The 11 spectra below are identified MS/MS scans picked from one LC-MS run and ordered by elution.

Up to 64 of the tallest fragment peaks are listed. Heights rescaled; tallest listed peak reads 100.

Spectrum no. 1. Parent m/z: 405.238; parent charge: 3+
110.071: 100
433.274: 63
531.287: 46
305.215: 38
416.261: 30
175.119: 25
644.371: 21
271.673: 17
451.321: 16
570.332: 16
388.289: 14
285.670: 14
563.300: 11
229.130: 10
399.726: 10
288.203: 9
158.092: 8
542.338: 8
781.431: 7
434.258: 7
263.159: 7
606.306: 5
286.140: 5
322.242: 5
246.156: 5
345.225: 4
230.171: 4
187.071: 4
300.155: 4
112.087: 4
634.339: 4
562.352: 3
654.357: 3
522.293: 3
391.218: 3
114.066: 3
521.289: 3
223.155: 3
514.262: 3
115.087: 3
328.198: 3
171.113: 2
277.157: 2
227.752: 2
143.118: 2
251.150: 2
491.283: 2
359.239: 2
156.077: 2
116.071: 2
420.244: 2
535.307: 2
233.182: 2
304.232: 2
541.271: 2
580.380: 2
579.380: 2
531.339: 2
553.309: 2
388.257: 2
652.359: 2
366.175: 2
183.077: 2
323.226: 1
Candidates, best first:
* (tmtpro)-QHIDAVAR: firm
Molecular formula: C46[13C]7H89N15[15N]2O15 | Share of listed intensity explained: 75%
Labelled peaks: 175.119 -> y(1); 246.156 -> y(2); 345.225 -> y(3); 416.261 -> y(4); 531.287 -> y(5); 644.371 -> y(6); 781.431 -> y(7); 391.218 -> y(7) 2+; 433.274 -> b(1); 570.332 -> b(2); 285.670 -> b(2) 2+; 399.726 -> b(4) 2+; 158.092 -> y(1)-NH3; 229.130 -> y(2)-NH3; 328.198 -> y(3)-NH3; 514.262 -> y(5)-NH3; 553.309 -> b(2)-NH3; 277.157 -> b(2)-NH3 2+; 542.338 -> a(2); 143.118 -> internal AV-CO; 171.113 -> internal AV; 187.071 -> internal DA; 223.155 -> internal HI-CO; 251.150 -> internal HI; 286.140 -> internal DAV; 300.155 -> internal IDA; 366.175 -> internal HID; 110.071 -> imm. H; 112.087 -> imm. R-NH3; 305.215 -> whole tag

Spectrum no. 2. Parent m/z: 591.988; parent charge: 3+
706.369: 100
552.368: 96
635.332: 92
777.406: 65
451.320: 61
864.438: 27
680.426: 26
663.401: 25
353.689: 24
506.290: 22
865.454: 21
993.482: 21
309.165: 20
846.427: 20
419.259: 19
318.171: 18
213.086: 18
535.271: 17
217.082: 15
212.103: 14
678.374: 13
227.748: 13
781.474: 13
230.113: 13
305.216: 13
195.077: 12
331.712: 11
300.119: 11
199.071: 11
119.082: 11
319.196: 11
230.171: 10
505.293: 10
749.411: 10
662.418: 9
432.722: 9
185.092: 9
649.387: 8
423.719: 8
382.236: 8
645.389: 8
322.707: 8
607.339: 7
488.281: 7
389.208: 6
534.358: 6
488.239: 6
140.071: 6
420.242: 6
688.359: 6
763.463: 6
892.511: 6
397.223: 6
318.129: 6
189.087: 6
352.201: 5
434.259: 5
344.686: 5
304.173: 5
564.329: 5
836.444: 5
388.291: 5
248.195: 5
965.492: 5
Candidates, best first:
* (tmtpro)-NSEAASETQTK(tmtpro): firm
Molecular formula: C61[13C]14H126N16[15N]4O28 | Share of listed intensity explained: 72%
Labelled peaks: 451.320 -> y(1); 552.368 -> y(2); 680.426 -> y(3); 781.474 -> y(4); 419.259 -> b(1); 506.290 -> b(2); 635.332 -> b(3); 706.369 -> b(4); 777.406 -> b(5); 864.438 -> b(6); 993.482 -> b(7); 534.358 -> y(2)-H2O; 662.418 -> y(3)-H2O; 663.401 -> y(3)-NH3; 331.712 -> y(3)-H2O 2+; 763.463 -> y(4)-H2O; 382.236 -> y(4)-H2O 2+; 892.511 -> y(5)-H2O; 488.281 -> b(2)-H2O; 688.359 -> b(4)-H2O; 846.427 -> b(6)-H2O; 607.339 -> a(3); 678.374 -> a(4); 749.411 -> a(5); 836.444 -> a(6); 965.492 -> a(7); 189.087 -> internal SE-CO; 199.071 -> internal SE-H2O; 212.103 -> internal TQ-H2O; 217.082 -> internal SE; 230.113 -> internal TQ; 300.119 -> internal SET-H2O; 318.129 -> internal SET; 305.216 -> whole tag

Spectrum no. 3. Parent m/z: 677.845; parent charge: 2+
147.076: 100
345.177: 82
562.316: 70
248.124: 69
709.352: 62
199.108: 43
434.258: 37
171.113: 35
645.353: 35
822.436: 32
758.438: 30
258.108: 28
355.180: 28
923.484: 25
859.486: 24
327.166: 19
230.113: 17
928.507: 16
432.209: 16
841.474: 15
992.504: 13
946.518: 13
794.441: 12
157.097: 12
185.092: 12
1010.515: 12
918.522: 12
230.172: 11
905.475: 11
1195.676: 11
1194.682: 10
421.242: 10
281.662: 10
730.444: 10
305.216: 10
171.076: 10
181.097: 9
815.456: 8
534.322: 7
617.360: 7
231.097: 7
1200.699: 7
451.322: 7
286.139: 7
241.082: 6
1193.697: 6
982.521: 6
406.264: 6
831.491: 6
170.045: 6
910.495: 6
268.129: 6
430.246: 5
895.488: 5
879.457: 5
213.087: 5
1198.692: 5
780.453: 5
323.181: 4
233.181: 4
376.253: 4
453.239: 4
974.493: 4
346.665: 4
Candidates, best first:
* (tmtpro)-EQM(ox)LTSPTQ: firm
Molecular formula: C50[13C]7H96N12[15N]2O21S | Share of listed intensity explained: 75%
Labelled peaks: 147.076 -> y(1); 248.124 -> y(2); 345.177 -> y(3); 432.209 -> y(4); 434.258 -> b(1); 562.316 -> b(2); 709.352 -> b(3); 822.436 -> b(4); 923.484 -> b(5); 1010.515 -> b(6); 230.113 -> y(2)-H2O; 231.097 -> y(2)-NH3; 327.166 -> y(3)-H2O; 645.353 -> b(3)-CH4SO; 758.438 -> b(4)-CH4SO; 859.486 -> b(5)-CH4SO; 905.475 -> b(5)-H2O; 946.518 -> b(6)-CH4SO; 992.504 -> b(6)-H2O; 406.264 -> a(1); 534.322 -> a(2); 794.441 -> a(4); 895.488 -> a(5); 982.521 -> a(6); 157.097 -> internal SP-CO; 171.113 -> internal PT-CO; 181.097 -> internal PT-H2O; 185.092 -> internal SP; 199.108 -> internal PT; 268.129 -> internal TSP-H2O; 286.139 -> internal TSP; 305.216 -> whole tag

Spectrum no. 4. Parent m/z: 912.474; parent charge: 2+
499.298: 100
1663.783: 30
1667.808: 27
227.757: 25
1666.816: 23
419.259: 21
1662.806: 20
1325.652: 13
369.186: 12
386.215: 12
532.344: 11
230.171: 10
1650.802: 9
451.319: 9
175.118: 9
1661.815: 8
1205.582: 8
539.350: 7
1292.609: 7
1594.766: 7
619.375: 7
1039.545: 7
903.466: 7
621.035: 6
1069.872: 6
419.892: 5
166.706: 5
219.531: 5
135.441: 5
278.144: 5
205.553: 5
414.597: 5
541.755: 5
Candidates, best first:
* (tmtpro)-NISSGSTTSADLPNR: good
Molecular formula: C68[13C]7H127N21[15N]2O29 | Share of listed intensity explained: 47%
Labelled peaks: 175.118 -> y(1); 386.215 -> y(3); 499.298 -> y(4); 1205.582 -> y(12); 1292.609 -> y(13); 419.259 -> b(1); 532.344 -> b(2); 619.375 -> b(3); 1325.652 -> b(11); 369.186 -> y(3)-NH3; 903.466 -> parent-H2O 2+

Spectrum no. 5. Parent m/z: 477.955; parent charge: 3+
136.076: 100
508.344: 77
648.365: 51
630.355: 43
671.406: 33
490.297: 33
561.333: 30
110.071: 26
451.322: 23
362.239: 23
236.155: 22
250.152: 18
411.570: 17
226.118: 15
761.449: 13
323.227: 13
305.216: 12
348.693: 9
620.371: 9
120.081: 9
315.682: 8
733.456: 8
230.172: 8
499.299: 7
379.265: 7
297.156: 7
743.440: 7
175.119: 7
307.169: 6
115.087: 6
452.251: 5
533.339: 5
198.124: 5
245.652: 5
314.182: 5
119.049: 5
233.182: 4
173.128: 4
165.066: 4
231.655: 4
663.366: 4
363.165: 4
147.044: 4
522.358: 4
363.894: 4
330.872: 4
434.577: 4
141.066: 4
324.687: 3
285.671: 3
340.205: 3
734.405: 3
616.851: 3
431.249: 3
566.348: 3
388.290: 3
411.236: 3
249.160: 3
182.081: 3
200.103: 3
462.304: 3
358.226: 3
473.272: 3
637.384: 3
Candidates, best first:
* (tmtpro)-GQASLYGK(tmtpro): firm
Molecular formula: C52[13C]14H108N12[15N]4O18 | Share of listed intensity explained: 61%
Labelled peaks: 451.322 -> y(1); 508.344 -> y(2); 671.406 -> y(3); 362.239 -> b(1); 490.297 -> b(2); 561.333 -> b(3); 648.365 -> b(4); 761.449 -> b(5); 473.272 -> b(2)-NH3; 630.355 -> b(4)-H2O; 743.440 -> b(5)-H2O; 462.304 -> a(2); 533.339 -> a(3); 620.371 -> a(4); 733.456 -> a(5); 200.103 -> internal QA; 136.076 -> imm. Y; 305.216 -> whole tag

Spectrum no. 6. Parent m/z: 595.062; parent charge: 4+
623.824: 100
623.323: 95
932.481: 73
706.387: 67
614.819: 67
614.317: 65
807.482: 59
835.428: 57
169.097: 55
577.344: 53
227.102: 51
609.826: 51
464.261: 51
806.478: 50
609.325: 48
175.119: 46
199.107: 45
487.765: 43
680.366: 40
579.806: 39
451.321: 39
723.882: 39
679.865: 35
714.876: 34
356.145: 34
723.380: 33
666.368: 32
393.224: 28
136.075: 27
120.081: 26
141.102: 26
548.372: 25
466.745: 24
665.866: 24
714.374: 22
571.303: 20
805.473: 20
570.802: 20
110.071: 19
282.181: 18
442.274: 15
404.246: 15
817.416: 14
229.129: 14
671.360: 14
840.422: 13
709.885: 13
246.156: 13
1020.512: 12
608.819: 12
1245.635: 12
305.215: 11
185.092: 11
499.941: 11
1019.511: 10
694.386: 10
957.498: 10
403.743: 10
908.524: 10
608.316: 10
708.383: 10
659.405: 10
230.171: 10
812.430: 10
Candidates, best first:
* (tmtpro)-TRPEGEPSSLSPEELAFAR: firm
Molecular formula: C97[13C]7H166N26[15N]2O35 | Share of listed intensity explained: 66%
Labelled peaks: 175.119 -> y(1); 246.156 -> y(2); 393.224 -> y(3); 464.261 -> y(4); 577.344 -> y(5); 706.387 -> y(6); 835.428 -> y(7); 932.481 -> y(8); 466.745 -> y(8) 2+; 1019.511 -> y(9); 487.765 -> b(6) 2+; 579.806 -> b(8) 2+; 1245.635 -> b(9); 623.323 -> b(9) 2+; 679.865 -> b(10) 2+; 723.380 -> b(11) 2+; 957.498 -> b(15) 2+; 229.129 -> y(2)-NH3; 817.416 -> y(7)-H2O; 570.802 -> b(8)-H2O 2+; 614.317 -> b(9)-H2O 2+; 714.374 -> b(11)-H2O 2+; 185.092 -> internal PS; 199.107 -> internal PE-CO; 227.102 -> internal PE; 356.145 -> internal PEE; 120.081 -> imm. F; 305.215 -> whole tag; 571.303 -> b(8)-H2O 2+ iso1; 614.819 -> b(9)-H2O 2+ iso1; 623.824 -> b(9) 2+ iso1; 680.366 -> b(10) 2+ iso1; 714.876 -> b(11)-H2O 2+ iso1; 723.882 -> b(11) 2+ iso1; 1020.512 -> y(9) iso1

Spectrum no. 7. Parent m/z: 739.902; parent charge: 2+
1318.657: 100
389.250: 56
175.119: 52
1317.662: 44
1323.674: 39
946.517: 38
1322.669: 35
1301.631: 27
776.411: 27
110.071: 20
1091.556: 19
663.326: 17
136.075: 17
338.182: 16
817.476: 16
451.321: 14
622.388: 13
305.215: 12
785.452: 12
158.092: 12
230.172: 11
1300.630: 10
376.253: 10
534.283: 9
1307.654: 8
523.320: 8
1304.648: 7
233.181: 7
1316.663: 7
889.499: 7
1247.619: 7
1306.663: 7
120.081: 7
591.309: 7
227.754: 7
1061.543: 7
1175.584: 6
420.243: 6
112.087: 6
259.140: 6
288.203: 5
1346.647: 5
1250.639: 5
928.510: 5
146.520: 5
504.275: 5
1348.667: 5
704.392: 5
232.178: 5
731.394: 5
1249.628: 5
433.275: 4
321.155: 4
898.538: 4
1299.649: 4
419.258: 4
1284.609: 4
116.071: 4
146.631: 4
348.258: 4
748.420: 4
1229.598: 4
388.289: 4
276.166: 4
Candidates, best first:
* (tmtpro)-AFVYINEYR: firm
Molecular formula: C64[13C]7H104N14[15N]2O18 | Share of listed intensity explained: 22%
Labelled peaks: 175.119 -> y(1); 338.182 -> y(2); 376.253 -> b(1); 523.320 -> b(2); 622.388 -> b(3); 785.452 -> b(4); 898.538 -> b(5); 158.092 -> y(1)-NH3; 321.155 -> y(2)-NH3; 348.258 -> a(1); 731.394 -> parent-NH3 2+; 112.087 -> imm. R-NH3; 120.081 -> imm. F; 136.075 -> imm. Y; 305.215 -> whole tag
Apparently also in the isolation window: (tmtpro)-NDELLSDLTR [z=2] - 276.166 -> y(2); 389.250 -> y(3); 504.275 -> y(4); 534.283 -> b(2); 591.309 -> y(5); 663.326 -> b(3); 704.392 -> y(6); 776.411 -> b(4); 817.476 -> y(7); 889.499 -> b(5); 946.517 -> y(8); 1061.543 -> y(9); 1091.556 -> b(7)

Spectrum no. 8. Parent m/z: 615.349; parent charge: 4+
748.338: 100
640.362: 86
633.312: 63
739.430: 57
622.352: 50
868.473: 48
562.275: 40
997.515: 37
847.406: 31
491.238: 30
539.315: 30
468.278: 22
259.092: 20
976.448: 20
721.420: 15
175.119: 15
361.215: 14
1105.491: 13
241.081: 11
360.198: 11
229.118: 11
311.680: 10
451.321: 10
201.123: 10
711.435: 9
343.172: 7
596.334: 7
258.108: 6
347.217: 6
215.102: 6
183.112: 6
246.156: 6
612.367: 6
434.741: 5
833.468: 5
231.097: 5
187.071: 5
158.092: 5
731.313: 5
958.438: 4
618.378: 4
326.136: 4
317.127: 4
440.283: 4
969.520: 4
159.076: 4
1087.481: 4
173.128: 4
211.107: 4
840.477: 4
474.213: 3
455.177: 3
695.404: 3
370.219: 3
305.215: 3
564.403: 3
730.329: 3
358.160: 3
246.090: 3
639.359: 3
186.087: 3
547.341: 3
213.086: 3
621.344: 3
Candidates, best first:
* (tmtpro)-ELATNLNVGTSSSAASSLK(tmtpro): good
Molecular formula: C92[13C]14H182N24[15N]4O37 | Share of listed intensity explained: 3%
Labelled peaks: 451.321 -> y(1); 564.403 -> y(2); 547.341 -> b(2); 618.378 -> b(3); 833.468 -> b(5); 305.215 -> whole tag

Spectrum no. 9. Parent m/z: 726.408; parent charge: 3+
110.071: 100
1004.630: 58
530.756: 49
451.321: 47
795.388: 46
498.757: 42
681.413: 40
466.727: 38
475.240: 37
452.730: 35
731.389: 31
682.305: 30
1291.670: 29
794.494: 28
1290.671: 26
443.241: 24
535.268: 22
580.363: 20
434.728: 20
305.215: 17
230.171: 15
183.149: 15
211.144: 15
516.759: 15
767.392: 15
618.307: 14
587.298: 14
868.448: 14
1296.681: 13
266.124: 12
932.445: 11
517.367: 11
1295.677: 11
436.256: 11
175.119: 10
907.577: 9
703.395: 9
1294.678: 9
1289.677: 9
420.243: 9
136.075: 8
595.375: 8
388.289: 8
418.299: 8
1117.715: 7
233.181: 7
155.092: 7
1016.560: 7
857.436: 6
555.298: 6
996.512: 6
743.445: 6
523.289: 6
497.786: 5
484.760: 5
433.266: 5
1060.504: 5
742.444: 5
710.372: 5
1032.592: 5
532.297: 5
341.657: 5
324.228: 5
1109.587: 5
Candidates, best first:
* (tmtpro)-DDM(ox)IHQLPLLTEK(tmtpro): firm
Molecular formula: C84[13C]14H163N19[15N]4O29S | Share of listed intensity explained: 61%
Labelled peaks: 451.321 -> y(1); 580.363 -> y(2); 681.413 -> y(3); 794.494 -> y(4); 907.577 -> y(5); 1004.630 -> y(6); 1117.715 -> y(7); 420.243 -> b(1); 535.268 -> b(2); 682.305 -> b(3); 795.388 -> b(4); 932.445 -> b(5); 466.727 -> b(5) 2+; 1060.504 -> b(6); 530.756 -> b(6) 2+; 587.298 -> b(7) 2+; 618.307 -> b(3)-CH4SO; 731.389 -> b(4)-CH4SO; 868.448 -> b(5)-CH4SO; 996.512 -> b(6)-CH4SO; 1109.587 -> b(7)-CH4SO; 767.392 -> a(4); 183.149 -> internal LP-CO; 211.144 -> internal LP; 266.124 -> internal HQ; 324.228 -> internal LPL; 110.071 -> imm. H; 305.215 -> whole tag

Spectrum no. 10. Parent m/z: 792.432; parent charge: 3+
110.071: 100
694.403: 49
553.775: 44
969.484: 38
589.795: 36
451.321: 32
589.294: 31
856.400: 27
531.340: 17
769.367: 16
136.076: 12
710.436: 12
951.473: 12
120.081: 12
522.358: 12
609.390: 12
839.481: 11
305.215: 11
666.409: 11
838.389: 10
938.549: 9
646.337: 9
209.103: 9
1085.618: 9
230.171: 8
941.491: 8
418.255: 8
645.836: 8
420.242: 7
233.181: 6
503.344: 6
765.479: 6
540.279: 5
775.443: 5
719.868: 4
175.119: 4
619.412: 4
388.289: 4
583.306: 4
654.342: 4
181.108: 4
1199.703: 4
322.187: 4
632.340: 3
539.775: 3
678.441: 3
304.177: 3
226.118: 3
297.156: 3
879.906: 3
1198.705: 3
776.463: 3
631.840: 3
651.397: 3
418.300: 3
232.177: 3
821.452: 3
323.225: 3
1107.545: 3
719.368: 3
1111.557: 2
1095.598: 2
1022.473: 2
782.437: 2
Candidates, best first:
* (tmtpro)-DYADSIHAIFVETSAK(tmtpro): firm
Molecular formula: C95[13C]14H169N21[15N]4O33 | Share of listed intensity explained: 73%
Labelled peaks: 451.321 -> y(1); 522.358 -> y(2); 609.390 -> y(3); 710.436 -> y(4); 839.481 -> y(5); 938.549 -> y(6); 1085.618 -> y(7); 1198.705 -> y(8); 420.242 -> b(1); 583.306 -> b(2); 654.342 -> b(3); 769.367 -> b(4); 856.400 -> b(5); 969.484 -> b(6); 553.775 -> b(7) 2+; 589.294 -> b(8) 2+; 645.836 -> b(9) 2+; 719.368 -> b(10) 2+; 838.389 -> b(5)-H2O; 951.473 -> b(6)-H2O; 941.491 -> a(6); 181.108 -> internal HA-CO; 209.103 -> internal HA; 322.187 -> internal IHA; 110.071 -> imm. H; 120.081 -> imm. F; 136.076 -> imm. Y; 305.215 -> whole tag; 589.795 -> b(8) 2+ iso1; 646.337 -> b(9) 2+ iso1; 719.868 -> b(10) 2+ iso1; 1199.703 -> y(8) iso1

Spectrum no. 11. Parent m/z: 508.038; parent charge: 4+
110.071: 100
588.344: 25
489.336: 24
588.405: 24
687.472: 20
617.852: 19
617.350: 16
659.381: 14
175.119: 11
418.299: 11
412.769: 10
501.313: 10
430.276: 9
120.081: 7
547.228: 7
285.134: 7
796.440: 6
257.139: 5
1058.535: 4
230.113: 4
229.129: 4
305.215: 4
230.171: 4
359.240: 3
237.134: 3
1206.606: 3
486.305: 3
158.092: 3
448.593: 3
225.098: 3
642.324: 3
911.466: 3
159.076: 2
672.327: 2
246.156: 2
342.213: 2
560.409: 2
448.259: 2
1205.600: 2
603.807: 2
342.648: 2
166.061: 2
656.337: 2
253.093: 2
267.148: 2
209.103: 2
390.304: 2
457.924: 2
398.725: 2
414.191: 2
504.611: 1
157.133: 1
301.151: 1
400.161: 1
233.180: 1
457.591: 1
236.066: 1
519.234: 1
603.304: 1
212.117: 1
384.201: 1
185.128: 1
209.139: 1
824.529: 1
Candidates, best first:
* (tmtpro)-LAVVHFFDHASAALAR: firm
Molecular formula: C88[13C]7H146N24[15N]2O23 | Share of listed intensity explained: 92%
Labelled peaks: 175.119 -> y(1); 246.156 -> y(2); 359.240 -> y(3); 430.276 -> y(4); 501.313 -> y(5); 588.344 -> y(6); 659.381 -> y(7); 796.440 -> y(8); 398.725 -> y(8) 2+; 911.466 -> y(9); 1058.535 -> y(10); 1205.600 -> y(11); 603.304 -> y(11) 2+; 418.299 -> b(1); 489.336 -> b(2); 588.405 -> b(3); 687.472 -> b(4); 824.529 -> b(5); 412.769 -> b(5) 2+; 486.305 -> b(6) 2+; 617.350 -> b(8) 2+; 457.591 -> b(9) 3+; 158.092 -> y(1)-NH3; 229.129 -> y(2)-NH3; 342.213 -> y(3)-NH3; 390.304 -> a(1); 560.409 -> a(3); 157.133 -> internal AL-CO; 159.076 -> internal AS; 185.128 -> internal AL; 209.103 -> internal HA; 209.139 -> internal VH-CO; 225.098 -> internal DH-CO; 230.113 -> internal ASA; 237.134 -> internal VH; 253.093 -> internal DH; 257.139 -> internal HF-CO; 285.134 -> internal HF; 301.151 -> internal ASAA; 384.201 -> internal VHF; 400.161 -> internal FDH; 547.228 -> internal HFFD; 110.071 -> imm. H; 120.081 -> imm. F; 305.215 -> whole tag; 457.924 -> b(9) 3+ iso1; 617.852 -> b(8) 2+ iso1; 1206.606 -> y(11) iso1

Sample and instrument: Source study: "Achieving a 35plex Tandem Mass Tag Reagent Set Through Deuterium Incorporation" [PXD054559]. The biological source of the sample is Homo sapiens. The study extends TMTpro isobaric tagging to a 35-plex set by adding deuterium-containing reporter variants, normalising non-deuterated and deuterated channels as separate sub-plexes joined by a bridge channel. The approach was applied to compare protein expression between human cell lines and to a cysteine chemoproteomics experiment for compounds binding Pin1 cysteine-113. The sample: material: cells. Digest: trypsin. Fragmentation by HCD.